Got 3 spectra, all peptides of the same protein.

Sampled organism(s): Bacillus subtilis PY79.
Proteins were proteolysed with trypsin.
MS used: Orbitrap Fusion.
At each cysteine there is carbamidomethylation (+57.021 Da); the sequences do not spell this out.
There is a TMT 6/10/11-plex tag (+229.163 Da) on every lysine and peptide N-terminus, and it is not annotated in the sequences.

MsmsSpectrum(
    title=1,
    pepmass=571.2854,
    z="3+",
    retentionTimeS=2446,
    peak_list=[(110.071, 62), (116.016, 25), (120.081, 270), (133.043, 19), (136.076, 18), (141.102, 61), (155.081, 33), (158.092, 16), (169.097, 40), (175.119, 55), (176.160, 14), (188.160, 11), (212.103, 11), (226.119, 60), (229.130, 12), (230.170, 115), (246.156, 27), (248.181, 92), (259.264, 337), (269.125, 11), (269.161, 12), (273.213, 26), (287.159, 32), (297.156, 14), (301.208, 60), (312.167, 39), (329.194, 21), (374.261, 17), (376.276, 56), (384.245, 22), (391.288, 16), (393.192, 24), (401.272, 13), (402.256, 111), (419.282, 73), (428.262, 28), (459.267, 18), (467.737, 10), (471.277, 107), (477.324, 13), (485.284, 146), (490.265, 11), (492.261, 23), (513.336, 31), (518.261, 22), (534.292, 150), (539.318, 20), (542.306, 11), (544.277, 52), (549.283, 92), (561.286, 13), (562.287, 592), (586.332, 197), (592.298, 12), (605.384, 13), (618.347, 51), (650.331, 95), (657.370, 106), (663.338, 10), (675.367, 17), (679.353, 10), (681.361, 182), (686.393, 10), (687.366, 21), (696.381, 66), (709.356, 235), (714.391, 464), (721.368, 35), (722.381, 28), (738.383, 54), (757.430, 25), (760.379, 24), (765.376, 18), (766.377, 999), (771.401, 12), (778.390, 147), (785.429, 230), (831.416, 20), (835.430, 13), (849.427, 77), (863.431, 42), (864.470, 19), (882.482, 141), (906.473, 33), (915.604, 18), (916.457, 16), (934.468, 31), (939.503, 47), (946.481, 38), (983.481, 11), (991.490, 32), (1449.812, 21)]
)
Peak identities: 120.081 immonium F; 133.043 immonium C(cam); 141.102 PA-28 internal; 155.081 GP internal; 158.092 y1-17; 169.097 PA internal; 175.119 y1; 226.119 GPA internal; 229.130 y2-17; 230.170 intact tag; 246.156 y2; 273.213 a1; 297.156 PAGA internal; 301.208 b1; 329.194 y3-64; 374.261 a2; 384.245 b2-18; 393.192 y3; 402.256 b2; 428.262 y4-64; 485.284 y5-64; 492.261 y4; 534.292 a3; 544.277 b3-18; 549.283 y5; 562.287 b3; 586.332 y6-64; 650.331 y6; 657.370 y7-64; 681.361 a4; 709.356 b4; 714.391 y8-64; 721.368 y7; 738.383 a5; 760.379 y8-18; 766.377 b5; 778.390 y8; 785.429 y9-64; 831.416 y9-18; 835.430 a6; 849.427 y9; 863.431 b6; 882.482 y10-64; 906.473 a7; 916.457 b7-18; 934.468 b7; 939.503 y11-64; 946.481 y10; 991.490 b8
Ranked matches:
1. ATCFGPAGATGVM(ox)AR (0.99)

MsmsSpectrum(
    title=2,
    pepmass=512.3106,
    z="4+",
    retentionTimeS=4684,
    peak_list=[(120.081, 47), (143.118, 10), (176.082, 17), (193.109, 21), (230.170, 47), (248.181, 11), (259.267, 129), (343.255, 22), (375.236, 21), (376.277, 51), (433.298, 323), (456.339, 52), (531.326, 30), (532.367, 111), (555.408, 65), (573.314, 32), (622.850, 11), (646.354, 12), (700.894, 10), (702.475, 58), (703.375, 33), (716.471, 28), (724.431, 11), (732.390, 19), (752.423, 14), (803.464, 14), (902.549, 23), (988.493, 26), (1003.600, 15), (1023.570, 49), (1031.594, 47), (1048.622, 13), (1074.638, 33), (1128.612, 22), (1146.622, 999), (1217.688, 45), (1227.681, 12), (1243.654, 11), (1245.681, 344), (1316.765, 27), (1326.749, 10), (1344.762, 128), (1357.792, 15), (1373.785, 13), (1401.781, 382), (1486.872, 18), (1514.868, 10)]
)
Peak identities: 230.170 intact tag; 376.277 y1; 433.298 y2; 532.367 y3; 702.475 y5; 716.471 b2; 902.549 b3; 1003.600 a4; 1031.594 b4; 1128.612 b5-18; 1146.622 b5; 1217.688 a6; 1227.681 b6-18; 1245.681 b6; 1316.765 a7; 1326.749 b7-18; 1344.762 b7; 1373.785 a8; 1401.781 b8; 1486.872 a9; 1514.868 b9
Ranked matches:
1. KEWEDVVGLVGK (0.99)

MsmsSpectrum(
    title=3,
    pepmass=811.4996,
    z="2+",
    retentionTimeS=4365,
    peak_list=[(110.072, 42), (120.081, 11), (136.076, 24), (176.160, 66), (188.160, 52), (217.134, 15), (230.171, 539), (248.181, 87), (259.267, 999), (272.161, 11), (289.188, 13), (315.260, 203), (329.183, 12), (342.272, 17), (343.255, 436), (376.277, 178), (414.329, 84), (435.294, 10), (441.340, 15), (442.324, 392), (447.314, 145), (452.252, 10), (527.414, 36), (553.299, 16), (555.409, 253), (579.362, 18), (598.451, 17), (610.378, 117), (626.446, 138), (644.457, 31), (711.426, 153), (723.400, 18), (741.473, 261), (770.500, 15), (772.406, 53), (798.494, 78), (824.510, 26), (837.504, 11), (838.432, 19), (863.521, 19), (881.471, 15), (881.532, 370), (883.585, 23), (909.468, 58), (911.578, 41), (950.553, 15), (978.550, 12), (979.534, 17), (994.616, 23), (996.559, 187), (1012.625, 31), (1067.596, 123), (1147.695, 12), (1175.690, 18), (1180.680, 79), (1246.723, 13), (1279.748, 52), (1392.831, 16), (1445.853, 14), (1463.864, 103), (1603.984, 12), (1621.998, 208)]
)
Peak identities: 136.076 immonium Y; 230.171 intact tag; 272.161 GIT internal; 315.260 a1; 343.255 b1; 376.277 y1; 414.329 a2; 442.324 b2; 447.314 y2; 527.414 a3; 555.409 b3; 598.451 a4; 610.378 y3; 626.446 b4; 711.426 y4; 741.473 b5; 770.500 a6; 798.494 b6; 824.510 y5; 863.521 y6-18; 881.532 y6; 883.585 a7; 911.578 b7; 978.550 y7-18; 979.534 y7-17; 994.616 b8-18; 996.559 y7; 1012.625 b8; 1067.596 y8; 1147.695 a9; 1175.690 b9; 1180.680 y9; 1246.723 b10; 1279.748 y10; 1621.998 parent
Ranked matches:
1. LVLADGITYAK (0.99)

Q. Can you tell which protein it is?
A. Probable cytosol aminopeptidase (pepA, O32106).

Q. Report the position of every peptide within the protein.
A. KEWEDVVGLVGK (250-261), LVLADGITYAK (348-358), ATCFGPAGATGVMAR (469-483).

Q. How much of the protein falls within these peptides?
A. In residues: 38 of 500, or 8%.